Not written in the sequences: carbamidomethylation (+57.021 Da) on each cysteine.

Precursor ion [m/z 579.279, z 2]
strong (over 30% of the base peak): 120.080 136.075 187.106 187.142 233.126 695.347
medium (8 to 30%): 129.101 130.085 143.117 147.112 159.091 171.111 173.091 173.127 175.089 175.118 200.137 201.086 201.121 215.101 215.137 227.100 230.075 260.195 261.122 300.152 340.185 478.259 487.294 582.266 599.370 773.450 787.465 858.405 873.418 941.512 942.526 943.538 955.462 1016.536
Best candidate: MAPYIFMER [99%]
Chemical formula: C53H80N12O13S2
Theoretical neutral mass: 1156.5409 Da
Share of listed intensity explained: 26%
Cleavages seen: 5 of 8
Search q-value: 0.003
Neutral mass: 1156.543 Da
Residues the ladder does not order: M1-A2, F6-E8
Fragment assignments: 120.08 is F immonium, 136.08 is Y immonium, 175.09 is a2, 175.12 is y1, 582.27 is y4, 695.35 is y5, 858.41 is y6, 955.46 is y7

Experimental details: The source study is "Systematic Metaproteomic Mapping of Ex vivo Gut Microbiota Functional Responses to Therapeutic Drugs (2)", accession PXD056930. Conditions of this sample: organism: human gut metagenome; material: feces (ex vivo cultured gut microbiota). Proteolysis: trypsin. How were the spectra acquired? On Orbitrap Exploris 480, using HCD.